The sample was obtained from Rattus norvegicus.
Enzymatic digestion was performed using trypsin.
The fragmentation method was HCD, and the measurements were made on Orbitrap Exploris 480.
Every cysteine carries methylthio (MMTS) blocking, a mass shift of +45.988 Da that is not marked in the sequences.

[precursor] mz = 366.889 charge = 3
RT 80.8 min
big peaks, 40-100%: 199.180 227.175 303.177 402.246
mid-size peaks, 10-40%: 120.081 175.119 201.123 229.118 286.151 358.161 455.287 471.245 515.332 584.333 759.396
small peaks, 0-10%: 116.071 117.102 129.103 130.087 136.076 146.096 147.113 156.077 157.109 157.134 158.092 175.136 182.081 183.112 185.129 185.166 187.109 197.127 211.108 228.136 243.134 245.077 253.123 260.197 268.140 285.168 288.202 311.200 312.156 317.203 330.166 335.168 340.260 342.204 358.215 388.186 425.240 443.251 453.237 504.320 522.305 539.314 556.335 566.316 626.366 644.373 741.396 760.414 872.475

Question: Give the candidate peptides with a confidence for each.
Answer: IILDELVQR
Probability: 0.99
Alternative assignments: -

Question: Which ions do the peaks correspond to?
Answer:
* 157.109 = y1-H2O
* 158.092 = y1-NH3
* 175.119 = y1
* 199.180 = a2
* 201.123 = int LD-CO
* 227.175 = b2
* 228.136 = int VQ
* 229.118 = int LD
* 243.134 = int EL
* 245.077 = int DE
* 285.168 = y2-H2O
* 286.151 = y2-NH3
* 303.177 = y2
* 340.260 = b3
* 342.204 = int ILD
* 358.161 = int LDE
* 402.246 = y3
* 455.287 = b4
* 471.245 = int ILDE
* 515.332 = y4
* 556.335 = a5
* 566.316 = b5-H2O
* 584.333 = b5
* 626.366 = y5-H2O
* 644.373 = y5
* 741.396 = y6-H2O
* 759.396 = y6
* 872.475 = y7

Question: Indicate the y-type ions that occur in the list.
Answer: y1, y2, y3, y4, y5, y6 and y7.

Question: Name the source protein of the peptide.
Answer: UDP-glucuronosyltransferase 2B7 (Ugt2b7, Q62789), residues 41 to 49; number of other genes with the same peptide: 5.

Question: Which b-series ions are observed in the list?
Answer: b2, b3, b4 and b5.